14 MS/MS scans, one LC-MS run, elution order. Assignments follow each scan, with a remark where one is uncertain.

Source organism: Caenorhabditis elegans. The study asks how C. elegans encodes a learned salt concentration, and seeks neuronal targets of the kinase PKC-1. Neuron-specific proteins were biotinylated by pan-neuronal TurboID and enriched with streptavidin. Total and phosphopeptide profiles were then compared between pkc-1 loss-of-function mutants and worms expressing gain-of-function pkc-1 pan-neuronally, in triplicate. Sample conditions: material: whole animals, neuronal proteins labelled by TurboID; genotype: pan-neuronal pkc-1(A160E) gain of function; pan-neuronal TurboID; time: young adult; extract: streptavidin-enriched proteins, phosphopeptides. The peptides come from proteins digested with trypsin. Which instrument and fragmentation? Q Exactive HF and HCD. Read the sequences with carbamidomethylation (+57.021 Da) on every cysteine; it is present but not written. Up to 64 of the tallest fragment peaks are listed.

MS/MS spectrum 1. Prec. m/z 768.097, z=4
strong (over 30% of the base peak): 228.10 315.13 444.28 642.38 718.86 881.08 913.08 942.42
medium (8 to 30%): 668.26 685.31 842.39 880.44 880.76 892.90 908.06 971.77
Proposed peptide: ASSSPGPSRDDEVTSSQNNKESS(+79.97)PTPTVK
Confidence: tentative
Not ruled out: ASSSPGPSRDDEVTSSQNNKES(+79.97)SPTPTVK (speculative)
Peak labels (top candidate):
444.28 y4
913.08 y25³⁺
315.13 b4-H2O
642.38 y6
942.42 b10
228.10 b3-H2O
892.90 y16²⁺
842.39 y15²⁺

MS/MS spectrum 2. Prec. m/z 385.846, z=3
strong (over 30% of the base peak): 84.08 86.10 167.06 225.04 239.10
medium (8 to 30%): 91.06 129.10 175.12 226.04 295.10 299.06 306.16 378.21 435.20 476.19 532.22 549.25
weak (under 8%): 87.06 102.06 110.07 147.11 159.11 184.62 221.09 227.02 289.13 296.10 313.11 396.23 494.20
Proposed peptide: KS(+79.97)PTLNEMR
Confidence: firm
Molecular formula: C44H79N14O18PS
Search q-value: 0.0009
Protein match: ENTH domain-containing protein (epn-1, Q9BI71)
Protein's organism: Caenorhabditis elegans
Order not shown by the fragments: K1-S2, P3-T4
Peak labels:
86.10 imm(L/I)
239.10 b4-NH3²⁺
84.08 imm(K-NH3)
306.16 y2
549.25 y4
532.22 y4-NH3
175.12 y1
476.19 b4-H2O
435.20 y3
296.10 b2
396.23 b4-H3PO4
87.06 imm(N)
494.20 b4
289.13 y2-NH3
102.06 imm(E)

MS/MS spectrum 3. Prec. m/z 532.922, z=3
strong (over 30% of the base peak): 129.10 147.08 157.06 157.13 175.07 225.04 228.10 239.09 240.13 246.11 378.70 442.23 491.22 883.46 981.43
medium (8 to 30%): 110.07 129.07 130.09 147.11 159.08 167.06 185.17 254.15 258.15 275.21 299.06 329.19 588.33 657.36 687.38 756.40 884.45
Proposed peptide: SSALGTVPES(+79.97)PSEKK
Confidence: firm
Molecular formula: C64H110N17O28P
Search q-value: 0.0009
Protein match: PolyA-specific ribonuclease subunit panl-2 (panl-2, P53015)
Protein's organism: Caenorhabditis elegans
Order not shown by the fragments: L4-V7, P8-S10, P11-E13
Peak labels:
228.10 b3-H2O
883.46 y8-H3PO4
157.06 b2-H2O
981.43 y8
147.08 a2
491.22 y8²⁺
240.13 internal EK-H2O
246.11 b3
129.10 y1-H2O
442.23 y8-H3PO4²⁺
175.07 b2
147.11 y1
657.36 y6-H3PO4
258.15 internal EK
275.21 y2
159.08 internal SA
588.33 y5
130.09 y1-NH3
329.19 y6-H3PO4²⁺

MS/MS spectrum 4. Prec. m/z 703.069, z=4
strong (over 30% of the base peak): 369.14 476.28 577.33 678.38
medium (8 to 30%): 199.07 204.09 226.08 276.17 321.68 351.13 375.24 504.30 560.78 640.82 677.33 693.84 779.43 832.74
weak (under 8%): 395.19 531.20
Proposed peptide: ES(+79.97)PVESEKS(+79.97)VKHTTETTTTTTVTR
Confidence: speculative
Not ruled out: ES(+79.97)PVES(+79.97)EKSVKHTTETTTTTTVTR (speculative); ES(+79.97)PVESEKSVKHTTET(+79.97)TTTTTVTR (speculative); ES(+79.97)PVESEKSVKHTT(+79.97)ETTTTTTVTR (speculative)
Peak labels (top candidate):
577.33 y5
476.28 y4
678.38 y6
779.43 y7
375.24 y3
199.07 b2-H3PO4
276.17 y2
395.19 b4-H3PO4

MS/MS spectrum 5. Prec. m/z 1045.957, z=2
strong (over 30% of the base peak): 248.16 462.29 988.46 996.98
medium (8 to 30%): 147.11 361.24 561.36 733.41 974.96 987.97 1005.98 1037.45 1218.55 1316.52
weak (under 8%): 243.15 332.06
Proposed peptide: TSSGSLNKGDS(+79.97)EDGDVTLTK
Confidence: good
Molecular formula: C80H136N23O40P
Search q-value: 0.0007
Protein match: Calcium-dependent secretion activator (unc-31, Q23658)
Protein's organism: Caenorhabditis elegans
Order not shown by the fragments: T1-K8, G9-D13, G14-D15
Peak labels:
996.98 parent-H3PO4²⁺
248.16 y2
462.29 y4
361.24 y3
1218.55 y12-H3PO4
733.41 y7
561.36 y5
1316.52 y12
1037.45 parent-NH3²⁺
147.11 y1
243.15 internal NK

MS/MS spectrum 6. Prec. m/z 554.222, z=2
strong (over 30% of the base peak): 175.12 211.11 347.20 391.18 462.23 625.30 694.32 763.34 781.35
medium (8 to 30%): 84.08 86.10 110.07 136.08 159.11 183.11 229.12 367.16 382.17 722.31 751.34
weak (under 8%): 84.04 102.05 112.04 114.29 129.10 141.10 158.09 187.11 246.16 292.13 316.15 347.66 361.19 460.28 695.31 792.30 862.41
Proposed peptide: (+42.01)-SVSS(+79.97)YDTAR
Confidence: firm
Molecular formula: C42H67N12O21P
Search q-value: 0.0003
Protein match: Amino acid transporter transmembrane domain-containing protein (slc-36.2, G4SQY7)
Protein's organism: Caenorhabditis elegans
Order not shown by the fragments: S1-V2
Peak labels:
781.35 y7-H3PO4
211.11 b2-H2O
347.20 y3
462.23 y4
694.32 y6-H3PO4
391.18 y7-H3PO4²⁺
175.12 y1
625.30 y5
229.12 b2
159.11 internal VS-CO
136.08 imm(Y)
102.05 a1
347.66 y6-H3PO4²⁺
246.16 y2
792.30 y6
187.11 internal VS
158.09 y1-NH3
316.15 b3

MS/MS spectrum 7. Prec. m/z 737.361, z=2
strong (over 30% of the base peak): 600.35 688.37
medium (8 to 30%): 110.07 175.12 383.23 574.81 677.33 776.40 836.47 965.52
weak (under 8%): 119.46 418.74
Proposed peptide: VES(+79.97)LEHVPLQSR
Confidence: good
Molecular formula: C60H101N18O23P
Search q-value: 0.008
Protein match: Moesin/ezrin/radixin homolog 1 (frm-1, G5EEG8)
Protein's organism: Caenorhabditis elegans
Order not shown by the fragments: V1-L4, H6-V7, P8-S11
Peak labels:
600.35 y5
688.37 parent-H3PO4²⁺
836.47 y7
110.07 imm(H)
965.52 y8
776.40 b7-H3PO4
677.33 b6-H3PO4
175.12 y1
418.74 y7²⁺

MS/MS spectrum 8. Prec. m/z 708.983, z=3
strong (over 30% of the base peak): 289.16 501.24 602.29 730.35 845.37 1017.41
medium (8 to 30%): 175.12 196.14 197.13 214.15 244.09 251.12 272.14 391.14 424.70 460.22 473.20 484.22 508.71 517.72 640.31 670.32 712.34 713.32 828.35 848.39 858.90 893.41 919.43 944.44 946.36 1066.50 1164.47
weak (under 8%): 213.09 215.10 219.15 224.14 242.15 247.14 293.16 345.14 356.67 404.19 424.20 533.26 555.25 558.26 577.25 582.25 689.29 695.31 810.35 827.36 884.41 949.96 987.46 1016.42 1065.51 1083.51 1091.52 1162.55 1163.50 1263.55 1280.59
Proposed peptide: QIS(+79.97)PDRADAFVDQTPDNR
Confidence: firm
Molecular formula: C85H134N27O35P
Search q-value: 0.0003
Protein match: Splicing factor 3B subunit 1 domain-containing protein (sftb-1, G5EEQ8)
Protein's organism: Caenorhabditis elegans
Order not shown by the fragments: Q1-I2, P4-D8
Peak labels:
289.16 y2
501.24 y4
845.37 y7
730.35 y6
602.29 y5
1017.41 b9-NH3
1164.47 b10-NH3
214.15 a2
944.44 y8
893.41 y16-H3PO4²⁺
713.32 y6-NH3
508.71 b9-H2O²⁺
858.90 y15²⁺
251.12 y4²⁺
244.09 internal DQ
473.20 b8-H2O²⁺
946.36 b8-NH3
175.12 y1
391.14 b3-H2O
828.35 y7-NH3
484.22 y4-NH3
712.34 y6-H2O
517.72 b9²⁺
272.14 y2-NH3
1016.42 b9-H2O
404.19 y3
827.36 y7-H2O
689.29 b12-H2O²⁺
219.15 internal FV-CO
582.25 b10-H2O²⁺
242.15 b2
1083.51 b10-H3PO4
213.09 internal PD
215.10 internal VD
1162.55 y10
555.25 internal PDRAD
356.67 y6-H2O²⁺
345.14 internal DQT
247.14 internal FV
1091.52 y9
949.96 y17-H3PO4²⁺
224.14 b2-H2O

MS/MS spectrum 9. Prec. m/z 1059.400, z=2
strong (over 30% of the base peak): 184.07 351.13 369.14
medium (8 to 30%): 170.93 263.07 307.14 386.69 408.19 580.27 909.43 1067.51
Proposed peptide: M(+15.99)DLS(+79.97)DDDYSATDLATTCK
Confidence: fair
Not ruled out: M(+15.99)DLSDDDY(+79.97)SATDLATTCK (speculative)
Protein match: Transcription factor sma-9 (sma-9, Q7JM44)
Protein's organism: Caenorhabditis elegans
Peak labels (top candidate):
1067.51 y10
307.14 y2
909.43 y8
580.27 y5
408.19 y3
263.07 b2

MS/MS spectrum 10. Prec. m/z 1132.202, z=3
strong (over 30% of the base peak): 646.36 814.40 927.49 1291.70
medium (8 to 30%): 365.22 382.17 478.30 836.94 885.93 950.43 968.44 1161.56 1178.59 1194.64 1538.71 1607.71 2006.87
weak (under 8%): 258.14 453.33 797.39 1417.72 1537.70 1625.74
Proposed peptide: QSQHLSASEPITEESPS(+79.97)AGSPPAVLPNQAEQK
Confidence: tentative
Not ruled out: QSQHLSASEPITEESPSAGS(+79.97)PPAVLPNQAEQK (tentative)
Protein match: Phosphoinositide phospholipase C (plc-1, A0A4V6M3C0)
Protein's organism: Caenorhabditis elegans
Peak labels (top candidate):
814.40 y7
927.49 y8
646.36 y12²⁺
1291.70 y12
968.44 b9
1194.64 y11
836.94 y17-H3PO4²⁺
885.93 y17²⁺
1178.59 b11
365.22 internal PPAV
1607.71 b15-NH3
1538.71 b14 M+1
1161.56 b11-NH3
950.43 b9-H2O
478.30 internal PPAVL
797.39 y7-NH3
1537.70 b14
258.14 y2-NH3

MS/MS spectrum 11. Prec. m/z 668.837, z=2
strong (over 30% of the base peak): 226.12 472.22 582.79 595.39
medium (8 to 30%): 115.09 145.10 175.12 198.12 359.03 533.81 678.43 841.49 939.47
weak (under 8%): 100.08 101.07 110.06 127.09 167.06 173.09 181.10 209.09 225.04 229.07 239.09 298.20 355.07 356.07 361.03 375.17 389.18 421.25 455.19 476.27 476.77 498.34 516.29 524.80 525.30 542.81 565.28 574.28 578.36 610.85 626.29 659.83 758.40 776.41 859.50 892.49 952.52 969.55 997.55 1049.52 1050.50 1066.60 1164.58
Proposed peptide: ATPQYT(+79.97)PPLIR
Confidence: firm
Molecular formula: C58H94N15O19P
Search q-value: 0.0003
Protein match: Calcineurin-interacting protein 2 (cnp-2, Q9U2D6)
Protein's organism: Caenorhabditis elegans
Order not shown by the fragments: A1-T2, P3-Q4, P8-I10
Peak labels:
595.39 y5
226.12 internal PQ
582.79 y9²⁺
533.81 y9-H3PO4²⁺
841.49 y7-H3PO4
678.43 y6-H3PO4
175.12 y1
939.47 y7
145.10 a2
198.12 internal PQ-CO
173.09 b2
389.18 internal PQY
1066.60 y9-H3PO4
1164.58 y9
498.34 y4
574.28 y9-NH3²⁺
1050.50 y8-NH3
969.55 y8-H3PO4
776.41 y6
758.40 y6-H2O
659.83 parent-H2O²⁺
101.07 imm(Q)
1049.52 y8-H2O
421.25 y7-H3PO4²⁺
578.36 y5-NH3
298.20 y5²⁺

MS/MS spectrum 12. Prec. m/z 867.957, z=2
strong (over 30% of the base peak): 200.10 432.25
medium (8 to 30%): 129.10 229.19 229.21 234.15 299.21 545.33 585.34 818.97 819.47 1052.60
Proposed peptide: AQIGKSPS(+79.97)LLDIPTSK
Confidence: good
Molecular formula: C73H128N19O27P
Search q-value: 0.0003
Protein match: RAVE complex protein Rav1 C-terminal domain-containing protein (rbc-1, A0A4V0IKJ4)
Protein's organism: Caenorhabditis elegans
Order not shown by the fragments: A1-Q2, I3-S6, P7-D11, P13-T14, S15-K16
Peak labels:
432.25 y4
200.10 b2
819.47 parent-H3PO4²⁺ M+1
545.33 y5
818.97 parent-H3PO4²⁺
585.34 b6
129.10 y1-H2O
1052.60 y10-H3PO4
299.21 internal IGK
234.15 y2

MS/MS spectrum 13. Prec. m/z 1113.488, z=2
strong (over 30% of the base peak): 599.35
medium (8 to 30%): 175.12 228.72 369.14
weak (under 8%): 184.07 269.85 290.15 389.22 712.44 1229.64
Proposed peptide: DNQES(+79.97)PVM(+15.99)SETEAIPIVDR
Confidence: good
Molecular formula: C88H145N24O39PS
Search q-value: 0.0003
Protein match: Serine-rich adhesin for platelets (CELE_H11E01.3, A0A5E4LZG5)
Protein's organism: Caenorhabditis elegans
Order not shown by the fragments: D1-M8, S9-A13, P15-I16
Peak labels:
599.35 y5
175.12 y1
1229.64 y11
712.44 y6
389.22 y3
290.15 y2

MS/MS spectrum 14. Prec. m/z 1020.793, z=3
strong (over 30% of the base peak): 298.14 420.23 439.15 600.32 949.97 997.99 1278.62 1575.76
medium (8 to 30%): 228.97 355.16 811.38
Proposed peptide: EEDTIAEPT(+79.97)PPPQPAEPEQLAEYEATK
Confidence: speculative
Not ruled out: EEDT(+79.97)IAEPTPPPQPAEPEQLAEYEATK (speculative)
Peak labels (top candidate):
1278.62 y11
1575.76 y14
997.99 y18²⁺
420.23 internal PPPQ
298.14 internal AEP
811.38 y7
355.16 internal PEQ